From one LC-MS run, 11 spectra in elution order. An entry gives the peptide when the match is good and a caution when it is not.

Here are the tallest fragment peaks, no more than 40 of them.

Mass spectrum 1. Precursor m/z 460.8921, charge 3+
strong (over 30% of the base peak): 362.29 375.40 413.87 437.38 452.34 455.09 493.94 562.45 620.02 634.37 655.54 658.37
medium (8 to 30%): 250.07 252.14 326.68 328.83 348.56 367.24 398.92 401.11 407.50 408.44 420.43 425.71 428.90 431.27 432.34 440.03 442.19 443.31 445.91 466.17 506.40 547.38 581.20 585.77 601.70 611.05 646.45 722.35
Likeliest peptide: AADHGRDPE(cam)SLR
Posterior probability: 0.65
Peak labels:
562.45  y(9)++
493.94  y(8)++
620.02  y(10)++
658.37  y(5)
413.87  y(10)+++
452.34  b(5)
455.09  p-H2O+++
437.38  y(11)+++
375.40  y(3)
362.29  b(7)++
655.54  y(11)++
547.38  b(10)++

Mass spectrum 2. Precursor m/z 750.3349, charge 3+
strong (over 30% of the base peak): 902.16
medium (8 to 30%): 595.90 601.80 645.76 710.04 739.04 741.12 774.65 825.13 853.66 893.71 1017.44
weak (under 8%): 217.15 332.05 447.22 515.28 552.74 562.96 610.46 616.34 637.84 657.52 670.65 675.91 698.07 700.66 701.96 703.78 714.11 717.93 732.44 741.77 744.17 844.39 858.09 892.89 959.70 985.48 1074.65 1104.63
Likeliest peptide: TDDDPGTAADAN(deam)ATGESGTAVRR
Posterior probability: 0.98
Peak labels:
902.16  y(19)++
853.66  y(18)++
774.65  y(16)++
739.04  y(15)++
1017.44  y(21)++
645.76  y(13)++
825.13  y(17)++
595.90  y(19)-H2O+++
447.22  b(4)
1074.65  y(22)++
217.15  b(2)
844.39  b(9)
332.05  b(3)
610.46  y(12)++
1104.63  y(11)

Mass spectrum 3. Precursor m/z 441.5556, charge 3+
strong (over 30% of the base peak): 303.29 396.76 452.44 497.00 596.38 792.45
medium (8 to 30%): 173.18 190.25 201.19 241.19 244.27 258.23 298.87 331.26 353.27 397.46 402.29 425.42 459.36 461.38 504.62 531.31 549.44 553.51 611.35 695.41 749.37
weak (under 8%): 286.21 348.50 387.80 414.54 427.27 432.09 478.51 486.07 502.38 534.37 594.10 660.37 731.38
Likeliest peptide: (cam)-C(cam)LAEPVHGSAPK
Posterior probability: 0.85
Peak labels:
396.76  y(8)++
792.45  y(8)
596.38  y(6)
303.29  a(2)
452.44  b(8)-H2O++ or y(9)-H2O++
497.00  y(10)++
459.36  y(5)
531.31  b(4)
298.87  y(6)++
331.26  b(2)
695.41  y(7)
402.29  y(4) or b(3)
244.27  y(2)
553.51  y(11)++
504.62  b(9)++
461.38  y(9)++ or b(8)++
387.80  y(8)-H2O++
348.50  y(7)++

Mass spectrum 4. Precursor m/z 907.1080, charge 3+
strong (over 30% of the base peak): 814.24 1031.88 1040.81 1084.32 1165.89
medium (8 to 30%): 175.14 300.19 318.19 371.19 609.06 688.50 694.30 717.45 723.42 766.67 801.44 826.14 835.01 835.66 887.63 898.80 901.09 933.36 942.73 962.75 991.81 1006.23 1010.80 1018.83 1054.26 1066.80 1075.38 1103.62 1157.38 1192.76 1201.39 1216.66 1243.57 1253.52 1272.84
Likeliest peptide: SETAYSPVSQHLSDIETAREEGRR as its M+1 isotope
Posterior probability: 0.99
Peak labels:
1040.81  y(18)++
1084.32  y(19)++
1165.89  y(20)++ or b(21)++
1031.88  y(18)-H2O++ or y(18)-NH3++
694.30  b(13)++ or y(18)+++
901.09  p-H2O+++
942.73  y(16)++
723.42  y(19)+++
1201.39  y(21)++
835.01  y(14)++ or y(22)+++
898.80  y(15)++
371.19  b(4)-H2O or y(3)-NH3
609.06  y(10)++
1272.84  b(23)++
766.67  y(13)++
175.14  y(1)
826.14  y(14)-H2O++
1216.66  y(10)
801.44  y(21)+++
991.81  y(17)++
300.19  b(3)-H2O
318.19  b(3)
1103.62  y(9)

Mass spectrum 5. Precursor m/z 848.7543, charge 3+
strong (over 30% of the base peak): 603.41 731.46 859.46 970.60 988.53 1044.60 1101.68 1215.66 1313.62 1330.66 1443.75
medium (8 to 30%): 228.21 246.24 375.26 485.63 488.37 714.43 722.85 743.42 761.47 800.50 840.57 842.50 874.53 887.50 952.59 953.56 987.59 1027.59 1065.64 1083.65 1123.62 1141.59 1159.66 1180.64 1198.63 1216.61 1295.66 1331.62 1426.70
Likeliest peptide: VNITKEDSTIINGN(deam)GQQQDIEAR
Posterior probability: 0.75
Other candidates: VNITKEDSTIIN(deam)GNGQQQDIEAR - 0.25
Positional isomers that this scan does not fully resolve.
Peak labels (best match):
1330.66  y(12)
1044.60  y(9)
988.53  b(9)
859.46  y(7)
1101.68  b(10)
731.46  y(6)
1313.62  y(12)-NH3
970.60  b(9)-H2O
603.41  y(5)
1443.75  y(13)
1083.65  b(10)-H2O
375.26  y(3)
1159.66  y(10)
488.37  y(4)
842.50  y(7)-NH3
1198.63  y(11)-H2O
1331.62  y(12) M+1
228.21  y(2)-H2O
246.24  y(2)
714.43  y(6)-NH3
1426.70  y(13)-NH3
987.59  y(8)
800.50  b(7)
887.50  b(8)
1027.59  y(9)-NH3

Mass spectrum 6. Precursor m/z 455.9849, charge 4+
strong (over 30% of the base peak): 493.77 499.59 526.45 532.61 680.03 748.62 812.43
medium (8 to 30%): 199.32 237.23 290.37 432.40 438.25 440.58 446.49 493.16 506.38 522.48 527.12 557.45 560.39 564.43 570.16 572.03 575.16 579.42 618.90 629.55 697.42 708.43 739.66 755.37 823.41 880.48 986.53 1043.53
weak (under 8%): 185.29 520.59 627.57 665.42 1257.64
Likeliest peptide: LIVHTDVYD(cam)EFKER
Posterior probability: 0.50
Other candidates: LIVHTD(cam)VYDEFKER - 0.15
Positional isomers that this scan does not fully resolve.
Peak labels (best match):
499.59  y(11)+++
680.03  y(10)++
532.61  y(12)+++
748.62  y(11)++
570.16  y(13)+++
579.42  y(4)
708.43  y(5)
432.40  y(3)
880.48  y(6)
629.55  y(9)++
199.32  a(2)
1043.53  y(7)
522.48  y(7)++
557.45  b(9)++
572.03  y(8)++
290.37  y(4)++
564.43  b(5)
1257.64  y(9)

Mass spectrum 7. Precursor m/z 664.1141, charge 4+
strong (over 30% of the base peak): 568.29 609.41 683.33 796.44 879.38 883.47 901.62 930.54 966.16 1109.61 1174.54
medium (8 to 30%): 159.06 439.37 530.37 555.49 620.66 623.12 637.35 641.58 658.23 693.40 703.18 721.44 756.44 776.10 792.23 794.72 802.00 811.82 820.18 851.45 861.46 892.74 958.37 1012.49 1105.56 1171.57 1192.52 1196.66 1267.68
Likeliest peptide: no confident match

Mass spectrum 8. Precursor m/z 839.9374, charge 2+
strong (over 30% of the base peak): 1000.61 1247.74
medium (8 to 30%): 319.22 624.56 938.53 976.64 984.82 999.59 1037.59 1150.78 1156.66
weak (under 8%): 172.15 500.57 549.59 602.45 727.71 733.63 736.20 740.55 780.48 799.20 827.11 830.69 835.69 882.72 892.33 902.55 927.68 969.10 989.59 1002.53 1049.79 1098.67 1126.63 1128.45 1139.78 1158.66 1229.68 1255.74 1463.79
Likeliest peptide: GNFLPIVTGH(cam)QGEPR
Posterior probability: 0.50
Other candidates: GNFLPIVTGHQGE(cam)PR - 0.20
Positional isomers that this scan does not fully resolve.
Peak labels (best match):
1247.74  y(11)
624.56  y(11)++ or b(6)-H2O
319.22  b(3)
938.53  y(8)
1037.59  y(9)
1150.78  y(10)
1229.68  y(11)-H2O
780.48  y(6)
172.15  b(2)

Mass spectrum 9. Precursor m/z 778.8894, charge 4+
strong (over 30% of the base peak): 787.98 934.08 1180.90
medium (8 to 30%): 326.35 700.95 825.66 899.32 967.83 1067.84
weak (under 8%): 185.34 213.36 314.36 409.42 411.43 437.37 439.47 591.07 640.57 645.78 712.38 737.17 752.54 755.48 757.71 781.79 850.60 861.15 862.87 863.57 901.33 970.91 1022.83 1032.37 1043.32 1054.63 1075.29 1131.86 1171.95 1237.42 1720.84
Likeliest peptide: LAEPDLLPEAEHGEVSRVDLVSDHADAAR as its M+1 isotope
Posterior probability: 0.99
Peak labels:
1180.90  y(22)++
967.83  y(18)++
899.32  y(17)++
1067.84  y(20)++
1237.42  y(23)++
1171.95  y(22)-H2O++
640.57  y(6)
185.34  b(2)
712.38  y(20)+++
901.33  y(25)+++
1032.37  y(19)++
755.48  y(7)
1054.63  y(10)
411.43  b(4)
314.36  b(3)
645.78  y(18)+++
752.54  b(7)

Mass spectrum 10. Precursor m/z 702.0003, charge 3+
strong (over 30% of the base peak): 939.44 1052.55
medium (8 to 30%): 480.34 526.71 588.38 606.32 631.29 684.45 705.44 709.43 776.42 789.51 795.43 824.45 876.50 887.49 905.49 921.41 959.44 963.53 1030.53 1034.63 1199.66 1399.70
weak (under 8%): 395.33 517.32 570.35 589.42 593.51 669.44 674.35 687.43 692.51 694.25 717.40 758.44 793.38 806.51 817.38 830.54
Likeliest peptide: STFAQAVAEFLN(deam)DNDYAVK
Posterior probability: 0.98
Peak labels:
939.44  y(8)
1052.55  y(9) or b(10)
905.49  b(9)
824.45  y(7)
887.49  b(9)-H2O
1199.66  y(10)
588.38  b(6)-H2O
606.32  b(6)
709.43  y(6)
480.34  y(4)
526.71  y(9)++ or b(10)++
705.44  b(7)
921.41  y(8)-H2O
776.42  b(8)
1399.70  y(12)
517.32  b(5)-H2O
758.44  b(8)-H2O
687.43  b(7)-H2O
806.51  y(7)-H2O

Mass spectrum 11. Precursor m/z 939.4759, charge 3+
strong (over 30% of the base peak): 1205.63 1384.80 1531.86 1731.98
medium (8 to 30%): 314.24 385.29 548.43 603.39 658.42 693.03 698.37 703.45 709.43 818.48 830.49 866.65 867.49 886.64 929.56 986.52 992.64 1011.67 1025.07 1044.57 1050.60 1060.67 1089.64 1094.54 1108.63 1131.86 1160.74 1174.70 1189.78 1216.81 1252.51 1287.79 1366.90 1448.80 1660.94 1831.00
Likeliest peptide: N(deam)VVALGAAC(cam)EVAEFPIENLDSALEKR
Posterior probability: 0.85
Peak labels:
1384.80  y(12)
1531.86  y(13)
1731.98  y(15)
1660.94  y(14)
1252.51  y(23)++
385.29  b(4)
1216.81  y(22)++
703.45  y(6)
1174.70  y(10)
693.03  y(12)++
1131.86  y(20)++
314.24  b(3)
886.64  b(17)++
986.52  b(10)
818.48  y(7)
1287.79  y(11)
1060.67  y(18)++
866.65  y(15)++
1831.00  y(16)

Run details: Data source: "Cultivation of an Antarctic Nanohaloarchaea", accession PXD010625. Proteins were subjected to digestion with trypsin. MS instrument: Orbitrap Fusion Lumos. The fragment scans are low resolution (about ±0.5 m/z).